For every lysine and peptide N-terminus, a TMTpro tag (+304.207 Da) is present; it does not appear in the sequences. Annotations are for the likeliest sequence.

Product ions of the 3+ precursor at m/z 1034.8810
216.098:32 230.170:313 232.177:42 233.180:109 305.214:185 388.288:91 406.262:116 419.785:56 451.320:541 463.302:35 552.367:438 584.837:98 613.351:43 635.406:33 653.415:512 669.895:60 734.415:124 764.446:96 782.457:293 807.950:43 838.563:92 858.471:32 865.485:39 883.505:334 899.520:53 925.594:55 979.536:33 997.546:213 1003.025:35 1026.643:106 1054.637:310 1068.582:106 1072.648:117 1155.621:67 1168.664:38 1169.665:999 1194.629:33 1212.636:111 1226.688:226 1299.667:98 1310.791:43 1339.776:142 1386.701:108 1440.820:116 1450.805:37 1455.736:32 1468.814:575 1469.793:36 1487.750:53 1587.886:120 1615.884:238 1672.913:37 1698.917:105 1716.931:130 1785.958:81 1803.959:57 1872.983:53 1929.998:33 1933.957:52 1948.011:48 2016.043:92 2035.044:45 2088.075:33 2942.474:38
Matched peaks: 216.098 (int NT), 305.214 (intact tag), 406.262 (b(1)+), 419.785 (b(2)++), 451.320 (y(1)+), 463.302 (b(3)++), 552.367 (y(2)+), 635.406 (y(3)-H2O+), 653.415 (y(3)+), 764.446 (y(4)-H2O+), 782.457 (y(4)+), 838.563 (b(2)+), 883.505 (y(5)+), 925.594 (b(3)+), 979.536 (y(6)-H2O+), 997.546 (y(6)+), 1026.643 (a(4)+), 1054.637 (b(4)+), 1068.582 (y(7)+), 1155.621 (y(8)+), 1169.665 (b(5)+), 1194.629 (y(9)-H2O+), 1212.636 (y(9)+), 1226.688 (b(6)+), 1299.667 (y(10)+), 1339.776 (b(7)+), 1386.701 (y(11)+), 1440.820 (a(8)+), 1450.805 (b(8)-H2O+), 1468.814 (b(8)+), 1487.750 (y(12)+), 1587.886 (a(9)+), 1615.884 (b(9)+), 1698.917 (b(10)-H2O+), 1716.931 (b(10)+), 1785.958 (b(11)-H2O+), 1803.959 (b(11)+), 1872.983 (b(12)-H2O+), 1929.998 (b(13)-H2O+), 1933.957 (y(16)+), 1948.011 (b(13)+), 2035.044 (b(14)+), 2088.075 (b(15)-H2O+)
Proposed sequence: TKSEN[+0.9840]GLEFTSSGSANTETTK - good
Chemical formula: C113[13C]21H219N27[15N]6O49
Theoretical neutral mass: 3101.6186 Da
Error: +0.8 ppm
Share of listed intensity explained: 83%
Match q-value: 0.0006
Observed mass: 3101.621 Da
Residues the ladder does not order: none

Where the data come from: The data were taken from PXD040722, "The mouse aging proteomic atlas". This sample is of Mus musculus origin. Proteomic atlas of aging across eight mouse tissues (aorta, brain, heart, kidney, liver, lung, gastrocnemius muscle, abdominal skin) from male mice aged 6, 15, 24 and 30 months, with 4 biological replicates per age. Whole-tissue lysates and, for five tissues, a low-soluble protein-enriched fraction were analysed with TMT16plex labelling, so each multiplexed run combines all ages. enzyme=trypsin. Acquisition instrument: Orbitrap Fusion Lumos.